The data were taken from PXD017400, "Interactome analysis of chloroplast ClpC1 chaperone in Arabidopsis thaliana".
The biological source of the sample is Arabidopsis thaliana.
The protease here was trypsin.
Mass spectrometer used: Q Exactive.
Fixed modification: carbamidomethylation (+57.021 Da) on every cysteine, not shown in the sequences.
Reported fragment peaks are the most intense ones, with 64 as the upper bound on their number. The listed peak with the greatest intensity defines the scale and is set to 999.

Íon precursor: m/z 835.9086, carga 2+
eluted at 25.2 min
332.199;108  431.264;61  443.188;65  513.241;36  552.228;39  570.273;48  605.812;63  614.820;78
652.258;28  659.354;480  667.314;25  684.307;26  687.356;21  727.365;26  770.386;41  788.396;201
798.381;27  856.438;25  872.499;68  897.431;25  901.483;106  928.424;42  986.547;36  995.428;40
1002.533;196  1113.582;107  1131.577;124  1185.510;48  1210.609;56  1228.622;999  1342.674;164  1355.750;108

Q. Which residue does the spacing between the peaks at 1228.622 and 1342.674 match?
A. A gap of 114.052 fits asparagine (N), residue mass 114.043.

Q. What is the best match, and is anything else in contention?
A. AEQNPETLEPMVNAK
Confidence in the match: firm

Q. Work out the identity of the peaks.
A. y3 at 332.20, y4 at 431.26, b4 at 443.19, y11-H2O^2 at 605.81, y11^2 at 614.82, b6-NH3 at 652.26, y6 at 659.35, y13-NH3^2 at 727.37, y7-H2O at 770.39, y7 at 788.40, y8 at 901.48, b9-NH3 at 995.43, y9 at 1002.53, y10-H2O at 1113.58, y10 at 1131.58, y11-H2O at 1210.61, y11 at 1228.62, y12 at 1342.67

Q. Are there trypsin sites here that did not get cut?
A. No site was missed.